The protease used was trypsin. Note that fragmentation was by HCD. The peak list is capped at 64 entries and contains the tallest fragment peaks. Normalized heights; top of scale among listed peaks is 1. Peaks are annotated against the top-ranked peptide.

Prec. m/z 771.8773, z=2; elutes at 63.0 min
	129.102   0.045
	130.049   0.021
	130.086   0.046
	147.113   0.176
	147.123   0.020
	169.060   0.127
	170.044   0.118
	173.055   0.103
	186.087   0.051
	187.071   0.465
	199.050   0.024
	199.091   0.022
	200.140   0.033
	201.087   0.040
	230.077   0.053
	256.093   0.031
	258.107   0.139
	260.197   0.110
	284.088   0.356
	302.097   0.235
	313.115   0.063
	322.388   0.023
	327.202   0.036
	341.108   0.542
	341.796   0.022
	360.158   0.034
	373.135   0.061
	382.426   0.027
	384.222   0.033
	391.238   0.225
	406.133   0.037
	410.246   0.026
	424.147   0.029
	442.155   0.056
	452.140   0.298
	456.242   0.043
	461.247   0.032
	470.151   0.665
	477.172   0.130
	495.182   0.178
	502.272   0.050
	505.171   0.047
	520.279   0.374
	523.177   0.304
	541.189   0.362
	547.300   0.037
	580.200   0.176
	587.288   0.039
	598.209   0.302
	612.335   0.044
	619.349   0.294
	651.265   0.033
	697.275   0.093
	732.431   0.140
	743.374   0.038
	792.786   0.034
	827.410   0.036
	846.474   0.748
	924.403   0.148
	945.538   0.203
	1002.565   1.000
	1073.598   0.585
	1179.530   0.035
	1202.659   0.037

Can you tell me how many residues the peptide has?
Number of residues: 15.

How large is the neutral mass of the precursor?
1541.740 Da, where the mass equals 2 times (m/z − 1.00728).

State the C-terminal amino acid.
Lysine [K].

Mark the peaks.
147.11 is y1, 260.20 is y2, 391.24 is y3, 520.28 is y4, 619.35 is y5, 732.43 is y6, 846.47 is y7, 945.54 is y8, 1002.57 is y9, 1073.60 is y10, 169.06 is b2, 284.09 is b3, 341.11 is b4, 470.15 is b5, 541.19 is b6, 598.21 is b7, 697.28 is b8, 924.40 is b10, 129.10 is y1-H2O, 130.09 is y1-NH3, 502.27 is y4-H2O, 452.14 is b5-H2O, 523.18 is b6-H2O, 580.20 is b7-H2O, 256.09 is a3, 313.12 is a4, 442.16 is a5, 173.06 is int. GD, 187.07 is int. GE, 201.09 is int. EA, 230.08 is int. GDG, 258.11 is int. GEA, 302.10 is int. DGE, 327.20 is int. VNI, 360.16 is int. VEM, 373.14 is int. DGEA, 384.22 is int. GVNI, 456.24 is int. NIVE

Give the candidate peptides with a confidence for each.
(-17.03)-QGDGEAGVNIVEMLK (near certain, 99%)

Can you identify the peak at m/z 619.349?
Peak m/z 619.349 -> y5: the last 5 residues (VEMLK), charge 1+.

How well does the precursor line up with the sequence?
The theoretical value, m/z 771.8771, yields a relative error of +0.3 ppm.

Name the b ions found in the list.
b2, b3, b4, b5, b6, b7, b8 and b10.